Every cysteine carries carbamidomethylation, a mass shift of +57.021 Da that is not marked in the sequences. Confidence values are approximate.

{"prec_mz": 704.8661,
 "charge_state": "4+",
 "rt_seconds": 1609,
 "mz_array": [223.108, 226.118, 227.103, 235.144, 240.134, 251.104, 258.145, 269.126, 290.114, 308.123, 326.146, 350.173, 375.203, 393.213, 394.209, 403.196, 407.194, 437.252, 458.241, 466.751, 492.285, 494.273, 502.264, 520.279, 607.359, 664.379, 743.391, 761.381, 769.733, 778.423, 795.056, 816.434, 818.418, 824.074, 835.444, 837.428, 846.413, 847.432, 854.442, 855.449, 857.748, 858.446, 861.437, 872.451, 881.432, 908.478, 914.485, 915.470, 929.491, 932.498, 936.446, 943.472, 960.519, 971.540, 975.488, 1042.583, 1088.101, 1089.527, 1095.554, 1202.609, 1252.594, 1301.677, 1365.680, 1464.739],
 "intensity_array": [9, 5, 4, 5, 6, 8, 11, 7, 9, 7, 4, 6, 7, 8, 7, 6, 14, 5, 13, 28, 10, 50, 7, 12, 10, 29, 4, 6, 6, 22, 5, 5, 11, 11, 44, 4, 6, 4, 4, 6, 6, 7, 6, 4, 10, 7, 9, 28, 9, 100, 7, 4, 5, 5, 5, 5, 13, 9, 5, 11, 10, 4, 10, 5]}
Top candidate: LGSYVINGRTKAMVACYPGNGLGYVR (90%)
Chemical formula: C124H198N36O35S2; Intensity explained: 67%; Cleavages seen: 11 of 25; Protein's organism: Homo sapiens
Assignments: 437.252 [y3], 494.273 [y4], 607.359 [y5], 664.379 [y6], 778.423 [y7], 835.444 [y8], 932.498 [y9], 466.751 [y9(2+)], 1095.554 [y10], 258.145 [b3], 520.279 [b5], 960.519 [b9], 861.437 [b16(2+)], 818.418 [y8-17], 915.470 [y9-17], 458.241 [y9-17(2+)], 240.134 [b3-18], 403.196 [b4-18], 502.264 [b5-18], 492.285 [a5], 223.108 [internal SY-28], 251.104 [internal SY], 269.126 [internal PGN], 290.114 [internal GSY-18], 308.123 [internal GSY], 326.146 [internal PGNG], 350.173 [internal SYV], 407.194 [internal GSYV]

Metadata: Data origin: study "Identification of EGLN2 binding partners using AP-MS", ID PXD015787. The sample material stems from Homo sapiens. Conditions of this sample: material: cell lysate GST pull-down; extract: GST affinity purification, tryptic peptides. For digestion, trypsin was used. Acquisition details: instrument Q Exactive, fragmentation HCD.